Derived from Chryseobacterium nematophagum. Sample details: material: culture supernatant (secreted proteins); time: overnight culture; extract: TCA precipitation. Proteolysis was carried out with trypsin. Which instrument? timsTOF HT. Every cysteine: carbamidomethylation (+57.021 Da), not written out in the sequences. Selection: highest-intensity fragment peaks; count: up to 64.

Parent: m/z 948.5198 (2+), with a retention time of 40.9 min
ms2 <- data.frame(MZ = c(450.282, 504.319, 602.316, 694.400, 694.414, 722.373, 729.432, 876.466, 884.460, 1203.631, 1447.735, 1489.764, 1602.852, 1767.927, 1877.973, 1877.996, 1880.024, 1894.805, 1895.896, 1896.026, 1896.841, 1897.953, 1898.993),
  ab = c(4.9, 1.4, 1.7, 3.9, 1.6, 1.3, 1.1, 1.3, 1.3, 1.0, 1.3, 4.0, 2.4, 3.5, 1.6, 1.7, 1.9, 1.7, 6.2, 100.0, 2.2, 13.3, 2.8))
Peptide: KHLAPFPPSSPCVALFK
Probability: 90%
Mods: only the fixed ones; Error: +6.5 ppm; Matched intensity: 74%; Observed mass: 1895.025 Da; Order not fixed by the main ion series: H2-A4, P5-F6, P7-A14, F16-K17
Fragment assignments: 1767.927 (y16), 884.460 (y16^2), 450.282 (b4), 694.400 (b6 +PF), 1489.764 (b14), 1602.852 (b15 +L), 1896.026 (precursor)